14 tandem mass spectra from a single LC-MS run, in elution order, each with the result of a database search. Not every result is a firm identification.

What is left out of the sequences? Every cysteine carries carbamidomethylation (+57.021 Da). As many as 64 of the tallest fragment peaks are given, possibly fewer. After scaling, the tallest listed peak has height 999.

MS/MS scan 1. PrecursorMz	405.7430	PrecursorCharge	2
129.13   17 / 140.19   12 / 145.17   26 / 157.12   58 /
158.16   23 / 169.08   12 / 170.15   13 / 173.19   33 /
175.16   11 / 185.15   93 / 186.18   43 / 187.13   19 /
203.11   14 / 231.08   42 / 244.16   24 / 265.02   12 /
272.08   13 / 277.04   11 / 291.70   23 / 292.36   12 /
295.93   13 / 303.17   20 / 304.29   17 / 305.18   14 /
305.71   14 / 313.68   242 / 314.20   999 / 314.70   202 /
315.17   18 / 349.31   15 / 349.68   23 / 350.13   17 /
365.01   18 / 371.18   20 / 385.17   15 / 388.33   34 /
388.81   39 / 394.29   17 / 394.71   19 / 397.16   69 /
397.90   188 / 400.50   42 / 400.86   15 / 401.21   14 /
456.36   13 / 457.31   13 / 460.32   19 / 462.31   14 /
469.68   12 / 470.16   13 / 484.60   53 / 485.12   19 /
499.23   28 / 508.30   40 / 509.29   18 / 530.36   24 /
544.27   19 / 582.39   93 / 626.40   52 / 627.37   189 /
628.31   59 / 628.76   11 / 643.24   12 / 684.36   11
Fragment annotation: nothing assigned
Proposed sequence: no confident match

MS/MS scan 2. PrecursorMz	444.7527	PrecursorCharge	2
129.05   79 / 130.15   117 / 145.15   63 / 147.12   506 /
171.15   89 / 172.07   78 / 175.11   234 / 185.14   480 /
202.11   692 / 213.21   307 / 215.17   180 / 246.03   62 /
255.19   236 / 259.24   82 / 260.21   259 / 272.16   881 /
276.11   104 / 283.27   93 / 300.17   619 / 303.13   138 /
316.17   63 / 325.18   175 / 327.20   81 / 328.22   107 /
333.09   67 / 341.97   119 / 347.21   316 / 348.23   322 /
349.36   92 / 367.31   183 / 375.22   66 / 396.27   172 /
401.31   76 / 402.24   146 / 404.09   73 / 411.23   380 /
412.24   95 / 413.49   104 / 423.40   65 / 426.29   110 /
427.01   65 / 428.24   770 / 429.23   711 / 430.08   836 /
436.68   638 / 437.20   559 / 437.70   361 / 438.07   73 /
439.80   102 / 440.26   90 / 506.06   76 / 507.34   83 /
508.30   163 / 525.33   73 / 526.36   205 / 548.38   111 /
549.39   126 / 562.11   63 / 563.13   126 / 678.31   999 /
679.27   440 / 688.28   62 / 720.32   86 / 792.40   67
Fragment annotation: 147.12 = y1, 260.21 = y2, 347.21 = y3, 300.17 = b3, 129.05 = y1-H2O, 130.15 = y1-NH3, 411.23 = b4-H2O, 272.16 = a3, 401.31 = a4, 412.24 = b4-H2O 13C
Proposed sequence: EAVEISLK (80%)

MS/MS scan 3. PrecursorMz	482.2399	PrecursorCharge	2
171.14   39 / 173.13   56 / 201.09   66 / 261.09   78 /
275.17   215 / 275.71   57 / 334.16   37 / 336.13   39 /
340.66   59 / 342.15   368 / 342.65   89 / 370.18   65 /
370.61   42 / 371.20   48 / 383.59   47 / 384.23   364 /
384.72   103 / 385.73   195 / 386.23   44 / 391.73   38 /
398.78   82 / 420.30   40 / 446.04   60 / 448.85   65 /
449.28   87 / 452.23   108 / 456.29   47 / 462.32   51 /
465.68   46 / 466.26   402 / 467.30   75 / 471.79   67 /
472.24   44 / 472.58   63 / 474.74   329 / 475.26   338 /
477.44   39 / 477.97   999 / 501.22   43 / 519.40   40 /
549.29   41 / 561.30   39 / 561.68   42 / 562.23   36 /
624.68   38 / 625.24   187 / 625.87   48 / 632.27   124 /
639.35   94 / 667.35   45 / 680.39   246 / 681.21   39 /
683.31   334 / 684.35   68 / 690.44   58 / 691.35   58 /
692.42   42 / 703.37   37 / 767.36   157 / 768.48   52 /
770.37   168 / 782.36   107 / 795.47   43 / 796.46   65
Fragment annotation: nothing assigned
Proposed sequence: unknown

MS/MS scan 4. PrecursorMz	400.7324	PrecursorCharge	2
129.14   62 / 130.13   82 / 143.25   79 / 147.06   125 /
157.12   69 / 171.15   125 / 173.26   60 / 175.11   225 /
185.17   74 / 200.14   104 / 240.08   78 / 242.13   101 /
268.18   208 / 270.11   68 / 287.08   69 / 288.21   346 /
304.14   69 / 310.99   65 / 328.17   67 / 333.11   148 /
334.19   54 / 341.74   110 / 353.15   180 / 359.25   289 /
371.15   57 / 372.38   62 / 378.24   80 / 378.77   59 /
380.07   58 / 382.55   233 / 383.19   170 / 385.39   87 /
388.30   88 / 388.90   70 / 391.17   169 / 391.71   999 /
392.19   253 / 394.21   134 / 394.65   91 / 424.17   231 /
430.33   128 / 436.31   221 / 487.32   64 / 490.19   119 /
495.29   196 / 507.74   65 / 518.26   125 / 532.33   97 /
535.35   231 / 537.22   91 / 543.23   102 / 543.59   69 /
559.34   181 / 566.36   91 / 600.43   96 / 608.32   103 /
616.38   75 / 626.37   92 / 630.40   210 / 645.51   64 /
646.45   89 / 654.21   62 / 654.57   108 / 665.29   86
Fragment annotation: nothing assigned
Proposed sequence: none found

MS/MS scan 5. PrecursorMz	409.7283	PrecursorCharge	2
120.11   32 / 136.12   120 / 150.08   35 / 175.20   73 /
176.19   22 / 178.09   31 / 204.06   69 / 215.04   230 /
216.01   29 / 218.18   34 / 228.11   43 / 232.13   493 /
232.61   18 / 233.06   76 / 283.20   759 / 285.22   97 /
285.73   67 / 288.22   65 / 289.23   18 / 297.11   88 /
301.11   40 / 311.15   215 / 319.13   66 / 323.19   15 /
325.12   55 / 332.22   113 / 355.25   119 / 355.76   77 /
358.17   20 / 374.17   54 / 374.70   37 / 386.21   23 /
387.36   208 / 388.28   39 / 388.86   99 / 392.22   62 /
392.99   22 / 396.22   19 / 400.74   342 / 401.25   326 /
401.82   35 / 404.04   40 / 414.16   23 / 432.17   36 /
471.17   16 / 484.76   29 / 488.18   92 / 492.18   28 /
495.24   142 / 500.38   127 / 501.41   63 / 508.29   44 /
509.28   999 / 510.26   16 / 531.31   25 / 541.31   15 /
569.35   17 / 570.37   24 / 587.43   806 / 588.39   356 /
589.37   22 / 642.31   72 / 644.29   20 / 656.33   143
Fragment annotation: 175.20 = y1, 288.22 = y2, 387.36 = y3, 500.38 = y4, 587.43 = y5, 232.13 = b2, 319.13 = b3, 432.17 = b4, 531.31 = b5, 644.29 = b6, 570.37 = y5-NH3, 285.22 = y5-H2O²⁺, 301.11 = b3-H2O, 414.16 = b4-H2O, 204.06 = a2, 400.74 = precursor-H2O²⁺, 388.28 = y3 13C, 588.39 = y5 13C
Proposed sequence: ACSIVLR (95%)
Bonds covered: 5 of 6
Order taken from the database: A1-C2

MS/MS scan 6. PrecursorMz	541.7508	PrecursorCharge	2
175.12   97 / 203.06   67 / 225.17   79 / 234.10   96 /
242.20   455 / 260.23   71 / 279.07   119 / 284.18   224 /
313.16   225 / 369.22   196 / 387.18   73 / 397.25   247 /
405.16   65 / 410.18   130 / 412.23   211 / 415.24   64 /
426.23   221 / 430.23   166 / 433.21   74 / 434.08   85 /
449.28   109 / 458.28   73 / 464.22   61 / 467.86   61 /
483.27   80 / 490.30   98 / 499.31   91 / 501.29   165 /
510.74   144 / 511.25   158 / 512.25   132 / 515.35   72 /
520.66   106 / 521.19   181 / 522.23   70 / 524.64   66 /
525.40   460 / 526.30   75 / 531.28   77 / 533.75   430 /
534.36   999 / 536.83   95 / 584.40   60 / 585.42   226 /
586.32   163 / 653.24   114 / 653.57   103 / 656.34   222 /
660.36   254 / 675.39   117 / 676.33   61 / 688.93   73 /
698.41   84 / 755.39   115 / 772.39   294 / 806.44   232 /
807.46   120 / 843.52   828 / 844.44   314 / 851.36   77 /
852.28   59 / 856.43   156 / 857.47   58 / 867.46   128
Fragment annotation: nothing assigned
Proposed sequence: no reliable match

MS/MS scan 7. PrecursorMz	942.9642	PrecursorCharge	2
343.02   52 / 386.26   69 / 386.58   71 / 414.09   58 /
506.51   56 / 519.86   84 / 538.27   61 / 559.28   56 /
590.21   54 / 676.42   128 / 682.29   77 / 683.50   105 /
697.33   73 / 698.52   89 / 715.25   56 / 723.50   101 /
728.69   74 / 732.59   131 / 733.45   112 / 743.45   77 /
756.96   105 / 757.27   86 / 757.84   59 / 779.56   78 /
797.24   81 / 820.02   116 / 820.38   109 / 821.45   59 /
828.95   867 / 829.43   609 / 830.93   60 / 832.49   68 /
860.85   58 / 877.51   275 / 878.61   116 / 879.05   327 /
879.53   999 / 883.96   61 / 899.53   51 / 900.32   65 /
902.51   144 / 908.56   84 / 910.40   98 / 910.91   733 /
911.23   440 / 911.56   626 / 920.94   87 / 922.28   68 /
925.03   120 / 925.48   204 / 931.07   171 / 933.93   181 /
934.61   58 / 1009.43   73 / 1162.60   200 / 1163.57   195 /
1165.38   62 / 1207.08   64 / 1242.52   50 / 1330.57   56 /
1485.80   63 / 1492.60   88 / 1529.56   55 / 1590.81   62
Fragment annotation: nothing assigned
Proposed sequence: no peptide assigned

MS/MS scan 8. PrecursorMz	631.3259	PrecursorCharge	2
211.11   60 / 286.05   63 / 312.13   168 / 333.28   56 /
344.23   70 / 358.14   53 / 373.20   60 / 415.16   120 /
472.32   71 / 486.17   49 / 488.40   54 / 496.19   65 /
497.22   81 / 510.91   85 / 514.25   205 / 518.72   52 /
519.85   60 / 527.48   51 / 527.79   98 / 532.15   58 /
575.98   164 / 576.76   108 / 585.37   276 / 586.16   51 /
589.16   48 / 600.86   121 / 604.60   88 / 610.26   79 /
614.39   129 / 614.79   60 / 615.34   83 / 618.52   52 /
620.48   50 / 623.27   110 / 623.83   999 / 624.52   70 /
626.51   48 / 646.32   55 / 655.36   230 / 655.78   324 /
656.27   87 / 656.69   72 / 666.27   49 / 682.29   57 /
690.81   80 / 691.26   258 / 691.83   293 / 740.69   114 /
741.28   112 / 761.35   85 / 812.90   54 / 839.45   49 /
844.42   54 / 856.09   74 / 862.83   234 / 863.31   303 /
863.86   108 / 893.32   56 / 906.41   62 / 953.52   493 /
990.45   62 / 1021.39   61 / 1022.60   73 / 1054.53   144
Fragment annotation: nothing assigned
Proposed sequence: no confident match

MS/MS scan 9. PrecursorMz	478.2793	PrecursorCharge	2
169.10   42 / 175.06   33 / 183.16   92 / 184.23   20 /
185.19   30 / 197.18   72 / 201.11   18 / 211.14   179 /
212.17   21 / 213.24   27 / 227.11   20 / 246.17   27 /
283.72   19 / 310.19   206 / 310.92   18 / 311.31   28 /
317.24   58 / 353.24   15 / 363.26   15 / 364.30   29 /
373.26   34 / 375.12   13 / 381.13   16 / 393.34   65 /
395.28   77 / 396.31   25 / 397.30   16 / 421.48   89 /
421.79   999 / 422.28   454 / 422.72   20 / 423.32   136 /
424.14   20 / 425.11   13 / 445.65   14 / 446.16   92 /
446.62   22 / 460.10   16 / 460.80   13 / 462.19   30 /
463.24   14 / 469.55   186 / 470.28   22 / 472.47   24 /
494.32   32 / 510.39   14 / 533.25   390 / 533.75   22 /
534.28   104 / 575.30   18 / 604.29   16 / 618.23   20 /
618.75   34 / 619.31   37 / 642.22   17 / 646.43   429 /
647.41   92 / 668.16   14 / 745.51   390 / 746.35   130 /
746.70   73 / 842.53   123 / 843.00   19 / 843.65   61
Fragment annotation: 175.06 = y1, 246.17 = y2, 462.19 = y4, 393.34 = y7²⁺, 842.53 = y8, 421.79 = y8²⁺, 494.32 = b5, 469.55 = precursor-H2O²⁺
Proposed sequence: LGPLISEAR (85%)
Bonds covered: 5 of 8
Order taken from the database: P3-I5, S6-E7

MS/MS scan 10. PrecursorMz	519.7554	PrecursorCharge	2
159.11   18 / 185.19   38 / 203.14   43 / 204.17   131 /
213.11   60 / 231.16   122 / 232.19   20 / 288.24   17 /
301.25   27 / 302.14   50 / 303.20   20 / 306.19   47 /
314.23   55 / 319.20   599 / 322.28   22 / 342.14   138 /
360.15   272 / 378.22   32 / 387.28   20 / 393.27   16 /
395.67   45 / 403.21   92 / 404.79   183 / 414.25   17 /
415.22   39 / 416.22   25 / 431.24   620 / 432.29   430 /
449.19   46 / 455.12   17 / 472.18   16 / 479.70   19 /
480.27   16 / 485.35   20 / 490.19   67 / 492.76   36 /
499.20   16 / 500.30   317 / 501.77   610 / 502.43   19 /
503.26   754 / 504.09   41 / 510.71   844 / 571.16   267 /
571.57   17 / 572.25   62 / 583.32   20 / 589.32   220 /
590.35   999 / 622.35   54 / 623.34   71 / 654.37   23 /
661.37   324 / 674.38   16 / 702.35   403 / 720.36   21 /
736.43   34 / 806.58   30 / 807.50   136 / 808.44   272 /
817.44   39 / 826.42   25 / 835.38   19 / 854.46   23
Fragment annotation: nothing assigned
Proposed sequence: not identified

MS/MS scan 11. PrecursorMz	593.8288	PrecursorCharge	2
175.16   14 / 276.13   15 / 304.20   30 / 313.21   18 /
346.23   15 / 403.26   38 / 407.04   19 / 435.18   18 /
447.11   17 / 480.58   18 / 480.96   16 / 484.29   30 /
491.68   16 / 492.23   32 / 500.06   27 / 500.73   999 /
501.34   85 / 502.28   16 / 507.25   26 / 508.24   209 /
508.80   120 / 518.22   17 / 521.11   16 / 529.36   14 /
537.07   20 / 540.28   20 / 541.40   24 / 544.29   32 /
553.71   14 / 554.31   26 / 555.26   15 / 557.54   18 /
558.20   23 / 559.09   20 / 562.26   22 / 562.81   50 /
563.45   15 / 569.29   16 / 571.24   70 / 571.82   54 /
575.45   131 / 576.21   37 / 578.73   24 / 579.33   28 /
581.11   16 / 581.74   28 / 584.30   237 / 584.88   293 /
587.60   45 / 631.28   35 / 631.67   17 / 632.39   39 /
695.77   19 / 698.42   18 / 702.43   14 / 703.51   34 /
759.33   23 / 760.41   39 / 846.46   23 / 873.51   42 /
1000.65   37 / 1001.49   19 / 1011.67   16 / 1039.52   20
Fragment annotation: nothing assigned
Proposed sequence: unidentified

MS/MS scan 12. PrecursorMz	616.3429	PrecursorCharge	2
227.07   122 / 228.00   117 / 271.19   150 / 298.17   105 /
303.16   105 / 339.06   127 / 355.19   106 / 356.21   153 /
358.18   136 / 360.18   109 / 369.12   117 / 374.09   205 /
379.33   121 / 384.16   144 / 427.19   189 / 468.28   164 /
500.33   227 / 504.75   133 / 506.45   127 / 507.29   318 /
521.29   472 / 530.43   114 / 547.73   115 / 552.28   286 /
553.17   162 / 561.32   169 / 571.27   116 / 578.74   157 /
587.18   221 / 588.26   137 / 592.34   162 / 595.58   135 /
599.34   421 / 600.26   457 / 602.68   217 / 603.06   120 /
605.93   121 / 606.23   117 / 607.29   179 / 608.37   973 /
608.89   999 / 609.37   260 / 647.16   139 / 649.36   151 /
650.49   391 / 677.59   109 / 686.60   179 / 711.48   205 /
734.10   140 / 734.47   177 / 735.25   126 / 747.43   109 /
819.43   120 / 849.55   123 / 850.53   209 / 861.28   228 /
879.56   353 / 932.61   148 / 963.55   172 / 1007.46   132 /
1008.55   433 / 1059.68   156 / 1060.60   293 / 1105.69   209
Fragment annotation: nothing assigned
Proposed sequence: no peptide assigned

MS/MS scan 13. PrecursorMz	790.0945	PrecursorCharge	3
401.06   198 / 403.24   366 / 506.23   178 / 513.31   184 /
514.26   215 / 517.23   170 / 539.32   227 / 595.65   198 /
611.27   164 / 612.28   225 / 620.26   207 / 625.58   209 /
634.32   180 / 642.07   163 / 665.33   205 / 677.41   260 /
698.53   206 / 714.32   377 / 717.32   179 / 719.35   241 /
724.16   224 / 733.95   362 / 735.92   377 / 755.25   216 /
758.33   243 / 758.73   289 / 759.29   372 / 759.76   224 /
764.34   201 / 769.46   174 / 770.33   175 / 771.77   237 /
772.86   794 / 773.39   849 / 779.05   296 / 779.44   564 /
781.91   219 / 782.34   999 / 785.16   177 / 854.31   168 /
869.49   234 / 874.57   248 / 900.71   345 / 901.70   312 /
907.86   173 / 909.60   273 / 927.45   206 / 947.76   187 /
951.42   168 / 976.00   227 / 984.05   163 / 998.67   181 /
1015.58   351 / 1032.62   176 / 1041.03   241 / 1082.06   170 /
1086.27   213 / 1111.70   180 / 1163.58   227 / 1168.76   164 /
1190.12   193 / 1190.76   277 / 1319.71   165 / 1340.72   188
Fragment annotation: nothing assigned
Proposed sequence: none found

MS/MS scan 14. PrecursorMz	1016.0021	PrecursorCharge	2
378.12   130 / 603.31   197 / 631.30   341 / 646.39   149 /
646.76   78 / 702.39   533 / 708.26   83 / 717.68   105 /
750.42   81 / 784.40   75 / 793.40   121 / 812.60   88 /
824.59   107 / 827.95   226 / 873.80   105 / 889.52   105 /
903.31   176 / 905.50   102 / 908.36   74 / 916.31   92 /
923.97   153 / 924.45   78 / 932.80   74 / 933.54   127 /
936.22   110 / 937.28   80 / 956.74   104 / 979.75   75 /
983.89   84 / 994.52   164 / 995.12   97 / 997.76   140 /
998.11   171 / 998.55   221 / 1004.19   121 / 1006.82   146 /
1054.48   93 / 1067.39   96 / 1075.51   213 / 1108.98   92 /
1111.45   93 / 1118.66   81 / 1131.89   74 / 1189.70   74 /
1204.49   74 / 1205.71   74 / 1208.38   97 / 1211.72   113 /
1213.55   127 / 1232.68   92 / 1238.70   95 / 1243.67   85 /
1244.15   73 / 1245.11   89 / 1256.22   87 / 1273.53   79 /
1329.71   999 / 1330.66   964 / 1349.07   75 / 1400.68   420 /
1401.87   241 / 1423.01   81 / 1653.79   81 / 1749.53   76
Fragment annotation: 646.39 = y5, 793.40 = y6, 1232.68 = y11, 1329.71 = y12, 1400.68 = y13, 750.42 = y14²⁺, 1653.79 = y16, 378.12 = b3, 631.30 = b6, 702.39 = b7, 1054.48 = b11, 1238.70 = b13, 889.52 = y7-NH3, 1118.66 = y10-NH3, 603.31 = a6, 1006.82 = precursor-H2O²⁺, 1330.66 = y12 13C, 1401.87 = y13 13C
Proposed sequence: (-17.03)-QHEPGVAPPASALFWSTPR (90%)
Bonds covered: 8 of 18
Species: Prymnesium parvum
Order taken from the database: Q1-E3, P4-G5, P9-S11, A12-L13, W15-R19

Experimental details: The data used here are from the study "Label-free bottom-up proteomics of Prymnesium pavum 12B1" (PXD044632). The sample derives from Prymnesium parvum. Experimental condition: strain: 12B1; material: lyophilized cell pellet; extract: tryptic peptides (urea/SDS lysate). Peptides were generated by digestion with trypsin. Measured on Orbitrap Fusion (CID). Low-resolution MS/MS; allow 0.5 m/z on fragment masses.